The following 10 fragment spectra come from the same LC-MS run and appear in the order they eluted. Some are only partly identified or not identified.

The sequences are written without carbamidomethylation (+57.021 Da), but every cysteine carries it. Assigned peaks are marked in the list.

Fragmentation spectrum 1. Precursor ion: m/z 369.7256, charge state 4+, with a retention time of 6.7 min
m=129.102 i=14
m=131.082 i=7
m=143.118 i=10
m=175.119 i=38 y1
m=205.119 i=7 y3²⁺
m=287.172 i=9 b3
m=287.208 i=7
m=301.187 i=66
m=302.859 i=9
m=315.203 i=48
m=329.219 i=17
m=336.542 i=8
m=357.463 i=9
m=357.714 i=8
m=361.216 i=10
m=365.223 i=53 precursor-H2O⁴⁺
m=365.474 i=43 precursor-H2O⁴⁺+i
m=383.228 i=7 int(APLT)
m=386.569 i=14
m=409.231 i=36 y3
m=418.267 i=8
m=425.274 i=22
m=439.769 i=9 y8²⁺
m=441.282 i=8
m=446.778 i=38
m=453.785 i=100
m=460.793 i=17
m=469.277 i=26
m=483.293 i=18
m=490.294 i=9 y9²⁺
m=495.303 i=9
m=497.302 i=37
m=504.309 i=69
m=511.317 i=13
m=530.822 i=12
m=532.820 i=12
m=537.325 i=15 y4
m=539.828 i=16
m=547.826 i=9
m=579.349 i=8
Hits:
1. KSAPLTGGVKKPHR (low)
Neutral mass: 1474.873 Da

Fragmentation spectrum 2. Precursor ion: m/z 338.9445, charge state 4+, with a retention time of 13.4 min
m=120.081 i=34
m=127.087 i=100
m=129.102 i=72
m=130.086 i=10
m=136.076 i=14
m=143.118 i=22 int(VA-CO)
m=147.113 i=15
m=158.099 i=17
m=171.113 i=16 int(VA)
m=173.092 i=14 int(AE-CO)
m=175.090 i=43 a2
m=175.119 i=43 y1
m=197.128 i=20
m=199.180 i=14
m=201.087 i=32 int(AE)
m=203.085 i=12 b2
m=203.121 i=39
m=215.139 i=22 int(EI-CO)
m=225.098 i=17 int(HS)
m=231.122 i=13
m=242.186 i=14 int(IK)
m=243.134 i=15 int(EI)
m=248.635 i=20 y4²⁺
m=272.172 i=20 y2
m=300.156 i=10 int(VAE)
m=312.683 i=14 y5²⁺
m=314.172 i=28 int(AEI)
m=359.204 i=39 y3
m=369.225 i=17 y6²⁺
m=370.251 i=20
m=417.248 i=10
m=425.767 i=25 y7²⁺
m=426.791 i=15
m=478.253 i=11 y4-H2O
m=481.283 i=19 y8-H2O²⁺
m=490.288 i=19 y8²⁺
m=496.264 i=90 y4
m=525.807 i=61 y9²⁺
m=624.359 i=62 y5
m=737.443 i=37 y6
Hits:
1. AMVAEIIKHSPR with an M+1 precursor (high)
Matched intensity: 65%
Backbone bonds with an ion: 10 of 11
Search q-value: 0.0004
From protein: L-lactate dehydrogenase (Ldhal6b, Q8BVP2)
Neutral mass: 1351.749 Da (M+1 peak)
Order not shown by the fragments: A1-M2

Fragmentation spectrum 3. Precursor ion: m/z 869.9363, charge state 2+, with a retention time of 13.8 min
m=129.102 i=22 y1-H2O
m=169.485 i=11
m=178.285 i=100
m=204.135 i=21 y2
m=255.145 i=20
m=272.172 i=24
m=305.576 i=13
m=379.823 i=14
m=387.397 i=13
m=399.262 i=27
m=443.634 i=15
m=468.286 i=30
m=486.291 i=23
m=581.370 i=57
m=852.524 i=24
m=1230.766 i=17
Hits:
1. KESPELSKDEDYLGK with an M+1 precursor (low)
Neutral mass: 1737.858 Da (M+1 peak)

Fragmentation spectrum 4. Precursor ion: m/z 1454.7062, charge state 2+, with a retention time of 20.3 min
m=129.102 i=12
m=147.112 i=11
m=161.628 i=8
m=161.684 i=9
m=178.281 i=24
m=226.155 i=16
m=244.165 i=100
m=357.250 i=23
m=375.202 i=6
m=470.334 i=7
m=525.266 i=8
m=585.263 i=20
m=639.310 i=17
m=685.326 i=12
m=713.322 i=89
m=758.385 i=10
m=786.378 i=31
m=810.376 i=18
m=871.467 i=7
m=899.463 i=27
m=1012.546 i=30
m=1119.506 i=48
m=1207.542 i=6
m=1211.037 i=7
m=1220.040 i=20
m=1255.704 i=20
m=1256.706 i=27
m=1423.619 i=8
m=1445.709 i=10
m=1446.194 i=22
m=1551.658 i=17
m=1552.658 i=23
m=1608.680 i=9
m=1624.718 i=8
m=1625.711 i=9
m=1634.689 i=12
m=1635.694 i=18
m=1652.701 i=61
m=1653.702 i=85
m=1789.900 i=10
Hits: none found
Neutral mass: 2907.398 Da

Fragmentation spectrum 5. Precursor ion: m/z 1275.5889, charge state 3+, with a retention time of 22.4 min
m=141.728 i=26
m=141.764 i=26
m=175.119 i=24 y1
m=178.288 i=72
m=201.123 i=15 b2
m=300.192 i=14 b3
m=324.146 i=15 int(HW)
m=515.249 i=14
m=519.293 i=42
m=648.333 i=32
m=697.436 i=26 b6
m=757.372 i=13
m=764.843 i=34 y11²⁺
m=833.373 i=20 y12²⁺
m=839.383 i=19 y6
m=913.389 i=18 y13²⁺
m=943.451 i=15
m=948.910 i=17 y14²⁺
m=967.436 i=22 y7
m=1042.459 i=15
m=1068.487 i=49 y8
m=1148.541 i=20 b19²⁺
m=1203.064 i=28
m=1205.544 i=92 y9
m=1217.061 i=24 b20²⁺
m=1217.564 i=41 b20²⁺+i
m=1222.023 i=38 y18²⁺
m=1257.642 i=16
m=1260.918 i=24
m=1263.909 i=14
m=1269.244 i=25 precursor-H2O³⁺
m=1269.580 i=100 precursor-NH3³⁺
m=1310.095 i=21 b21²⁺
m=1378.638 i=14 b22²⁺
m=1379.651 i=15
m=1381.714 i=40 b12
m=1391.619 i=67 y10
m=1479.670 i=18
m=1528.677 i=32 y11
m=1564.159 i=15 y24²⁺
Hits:
1. SLVLQRPQTWGDCVTWACHHWHTQYCNNIR with an M+1 precursor (fairly high)
Matched intensity: 68%
Backbone bonds with an ion: 14 of 29
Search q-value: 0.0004
From protein: Ubiquitin-like modifier-activating enzyme 1 (Uba1, Q02053)
Neutral mass: 3823.745 Da (M+1 peak)
Order not shown by the fragments: S1-L2, L4-R6, P7-D12, C13-W16, Y25-I29

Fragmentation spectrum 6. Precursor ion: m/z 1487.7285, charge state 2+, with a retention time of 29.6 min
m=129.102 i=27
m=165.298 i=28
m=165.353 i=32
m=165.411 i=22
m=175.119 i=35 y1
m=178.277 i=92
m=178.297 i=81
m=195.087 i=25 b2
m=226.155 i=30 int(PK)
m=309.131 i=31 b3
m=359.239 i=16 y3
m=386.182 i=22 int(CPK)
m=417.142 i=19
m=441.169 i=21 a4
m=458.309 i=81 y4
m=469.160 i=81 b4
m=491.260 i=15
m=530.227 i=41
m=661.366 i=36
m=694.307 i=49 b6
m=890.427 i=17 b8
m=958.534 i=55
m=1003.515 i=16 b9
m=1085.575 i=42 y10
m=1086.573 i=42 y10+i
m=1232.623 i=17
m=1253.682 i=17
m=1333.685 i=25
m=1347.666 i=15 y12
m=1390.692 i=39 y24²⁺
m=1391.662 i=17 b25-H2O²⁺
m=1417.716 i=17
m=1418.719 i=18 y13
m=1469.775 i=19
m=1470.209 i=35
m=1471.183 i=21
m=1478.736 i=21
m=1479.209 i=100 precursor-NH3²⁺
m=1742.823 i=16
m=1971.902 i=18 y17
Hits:
1. GHNCPKPVLNFYEAN[+0.9840]FPANVMDVIAR (medium)
2. GHNCPKPVLNFYEANFPANVMDVIAR with an M+1 precursor (very low)
Neutral mass: 2973.442 Da

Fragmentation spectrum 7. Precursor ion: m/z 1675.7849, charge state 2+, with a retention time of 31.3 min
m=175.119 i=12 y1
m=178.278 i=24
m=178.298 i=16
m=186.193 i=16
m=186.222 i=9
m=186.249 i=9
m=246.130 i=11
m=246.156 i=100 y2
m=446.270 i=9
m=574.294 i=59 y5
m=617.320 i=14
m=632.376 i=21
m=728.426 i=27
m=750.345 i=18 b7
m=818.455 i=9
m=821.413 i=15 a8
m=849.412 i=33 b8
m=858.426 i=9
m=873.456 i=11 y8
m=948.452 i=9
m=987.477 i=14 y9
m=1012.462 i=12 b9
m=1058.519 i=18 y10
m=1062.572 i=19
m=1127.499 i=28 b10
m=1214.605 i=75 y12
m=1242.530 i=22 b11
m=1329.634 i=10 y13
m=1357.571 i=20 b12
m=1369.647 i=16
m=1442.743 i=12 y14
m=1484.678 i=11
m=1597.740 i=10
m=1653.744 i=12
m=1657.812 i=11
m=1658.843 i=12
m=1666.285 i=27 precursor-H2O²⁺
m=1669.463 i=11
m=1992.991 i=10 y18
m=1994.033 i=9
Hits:
1. VGPETEHVYDDDFFQKLDGVANALDNVDAR with an M+1 precursor (medium)
2. VGPETEHVYDDDFFQ[+0.9840]KLDGVANALDNVDAR (very low)
From protein: Ubiquitin-like modifier-activating enzyme 1 Y (Uba1y, P31254)
Neutral mass: 3349.555 Da (M+1 peak)

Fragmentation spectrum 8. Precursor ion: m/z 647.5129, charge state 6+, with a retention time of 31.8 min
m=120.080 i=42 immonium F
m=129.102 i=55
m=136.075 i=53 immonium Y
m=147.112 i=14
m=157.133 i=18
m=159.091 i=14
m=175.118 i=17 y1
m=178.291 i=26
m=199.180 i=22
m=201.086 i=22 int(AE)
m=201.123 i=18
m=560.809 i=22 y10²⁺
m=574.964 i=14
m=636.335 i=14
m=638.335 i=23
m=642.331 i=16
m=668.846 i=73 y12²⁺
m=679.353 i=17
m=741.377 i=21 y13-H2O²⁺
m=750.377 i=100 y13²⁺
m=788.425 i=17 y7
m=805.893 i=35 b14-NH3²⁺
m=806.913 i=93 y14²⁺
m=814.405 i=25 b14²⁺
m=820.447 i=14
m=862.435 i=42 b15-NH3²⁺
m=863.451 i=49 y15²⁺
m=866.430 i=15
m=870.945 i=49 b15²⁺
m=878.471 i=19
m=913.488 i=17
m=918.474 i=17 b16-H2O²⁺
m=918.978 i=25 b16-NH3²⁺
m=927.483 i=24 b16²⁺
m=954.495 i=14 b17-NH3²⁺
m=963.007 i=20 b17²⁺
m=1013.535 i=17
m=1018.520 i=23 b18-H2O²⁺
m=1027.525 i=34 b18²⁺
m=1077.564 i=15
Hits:
1. QLFRPVAMSRPDNDLIAEVILYSEGFKDAKELGR with an M+2 precursor (fairly high)
Matched intensity: 70%
Backbone bonds with an ion: 12 of 33
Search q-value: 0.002
From protein: Cytoplasmic dynein 2 heavy chain 1 (Dync2h1, Q45VK7)
Neutral mass: 3879.034 Da (M+2 peak)
Order not shown by the fragments: Q1-D14, S23-E24, G25-K27, D28-G33

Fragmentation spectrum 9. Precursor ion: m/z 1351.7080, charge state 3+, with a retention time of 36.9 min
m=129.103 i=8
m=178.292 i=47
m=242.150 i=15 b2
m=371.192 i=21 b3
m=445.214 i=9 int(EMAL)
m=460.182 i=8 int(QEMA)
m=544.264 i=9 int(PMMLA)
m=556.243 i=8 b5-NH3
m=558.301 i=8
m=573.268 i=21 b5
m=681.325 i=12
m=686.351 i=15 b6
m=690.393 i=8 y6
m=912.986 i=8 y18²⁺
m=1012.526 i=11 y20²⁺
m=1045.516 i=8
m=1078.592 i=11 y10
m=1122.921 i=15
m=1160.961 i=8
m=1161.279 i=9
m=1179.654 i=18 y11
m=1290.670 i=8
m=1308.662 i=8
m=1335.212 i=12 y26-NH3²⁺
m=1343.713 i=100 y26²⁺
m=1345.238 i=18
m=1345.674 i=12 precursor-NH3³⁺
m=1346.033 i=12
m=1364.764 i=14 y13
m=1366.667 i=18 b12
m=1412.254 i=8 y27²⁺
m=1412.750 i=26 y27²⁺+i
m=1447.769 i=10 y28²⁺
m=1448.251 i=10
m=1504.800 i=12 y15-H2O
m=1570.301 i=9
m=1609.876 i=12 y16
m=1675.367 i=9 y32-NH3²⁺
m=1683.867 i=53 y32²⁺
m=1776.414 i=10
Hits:
1. IQEMALPMMLAHPPQNLIAQSQSGTGKTAAFVLAMLSR with an M+1 precursor (fairly high)
Matched intensity: 70%
Backbone bonds with an ion: 14 of 37
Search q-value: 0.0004
From protein: ATP-dependent RNA helicase DDX25 (Ddx25, Q9QY15)
Neutral mass: 4052.102 Da (M+1 peak)
Order not shown by the fragments: I1-Q2, M4-A5, P7-L10, P13-I18, A19-Q20, S21-Q22, S23-T25, G26-K27, A29-V32, L33-R38

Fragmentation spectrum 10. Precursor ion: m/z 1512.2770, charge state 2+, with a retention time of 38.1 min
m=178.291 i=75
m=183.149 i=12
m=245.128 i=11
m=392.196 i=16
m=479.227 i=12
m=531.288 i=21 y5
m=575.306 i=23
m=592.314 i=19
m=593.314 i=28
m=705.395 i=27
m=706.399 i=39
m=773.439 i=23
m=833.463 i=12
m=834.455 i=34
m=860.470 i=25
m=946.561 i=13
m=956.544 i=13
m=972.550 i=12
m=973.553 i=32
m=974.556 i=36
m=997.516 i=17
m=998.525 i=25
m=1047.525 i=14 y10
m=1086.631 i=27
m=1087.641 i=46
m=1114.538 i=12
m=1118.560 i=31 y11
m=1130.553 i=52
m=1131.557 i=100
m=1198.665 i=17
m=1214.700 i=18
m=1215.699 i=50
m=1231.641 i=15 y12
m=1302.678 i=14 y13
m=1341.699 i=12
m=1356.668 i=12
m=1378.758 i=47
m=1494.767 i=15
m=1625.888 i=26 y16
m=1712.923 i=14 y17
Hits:
1. SATETIGSFLDSTSPLLAIAACTALGEIGR with an M+1 precursor (low)
Neutral mass: 3022.539 Da (M+1 peak)

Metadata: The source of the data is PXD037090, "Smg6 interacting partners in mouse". Species: Mus musculus. The sample: material: chromatoid body from testis; genotype: Smg6 germ-cell conditional knockout (Ngn3-Cre); extract: DDX4 immunoprecipitation (chromatoid body isolation). Proteolysis was carried out with trypsin. Tandem mass spectra were obtained on LTQ Orbitrap Elite by means of HCD fragmentation.